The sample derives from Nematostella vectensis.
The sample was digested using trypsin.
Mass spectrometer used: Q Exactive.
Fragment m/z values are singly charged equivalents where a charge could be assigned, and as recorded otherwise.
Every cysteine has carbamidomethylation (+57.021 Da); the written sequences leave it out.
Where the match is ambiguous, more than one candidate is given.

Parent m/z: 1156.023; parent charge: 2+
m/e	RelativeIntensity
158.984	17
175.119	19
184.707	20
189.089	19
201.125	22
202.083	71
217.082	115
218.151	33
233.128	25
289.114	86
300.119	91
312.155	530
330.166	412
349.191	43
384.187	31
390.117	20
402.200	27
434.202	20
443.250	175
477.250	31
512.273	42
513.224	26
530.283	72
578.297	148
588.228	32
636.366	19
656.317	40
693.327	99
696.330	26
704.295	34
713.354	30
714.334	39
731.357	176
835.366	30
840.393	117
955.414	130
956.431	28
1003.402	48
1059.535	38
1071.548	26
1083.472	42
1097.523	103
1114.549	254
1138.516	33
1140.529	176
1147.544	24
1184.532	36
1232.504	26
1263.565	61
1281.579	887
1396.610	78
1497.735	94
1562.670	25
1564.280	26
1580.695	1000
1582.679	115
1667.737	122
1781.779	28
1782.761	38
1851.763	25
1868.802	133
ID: DTILSNSPSDPTQDFDTQMAK
Assignment confidence: confident
Modified residues: none
Calculated monoisotopic mass: 2310.0322 Da
Cleavages seen: 17 of 20
Source protein: Ubiquitin carboxyl-terminal hydrolase (NEMVEDRAFT_v1g78936, A7REZ3)
Organism: Nematostella vectensis
Precursor neutral mass: 2310.031 Da
Residues the ladder does not order: D1-T2, P8-S9, A20-K21
Fragment assignments: a2 at 189.09 | y2-NH3 at 201.13 | int SN at 202.08 | b2 at 217.08 | y2 at 218.15 | int SNS at 289.11 | int PSD at 300.12 | b3-H2O at 312.16 | b3 at 330.17 | y3 at 349.19 | int LSNS at 402.20 | b4 at 443.25 | y4 at 477.25 | b5-H2O at 512.27 | b5 at 530.28 | y5 at 578.30 | y6 at 693.33 | b7-H2O at 713.35 | b7-NH3 at 714.33 | b7 at 731.36 | y7 at 840.39 | y8 at 955.41 | y9 at 1083.47 | y10 at 1184.53 | y11-H2O at 1263.57 | y11 at 1281.58 | y12 at 1396.61 | y14-H2O at 1562.67 | y14 at 1580.70 | y15 at 1667.74 | y16 at 1781.78 | y17-NH3 at 1851.76 | y17 at 1868.80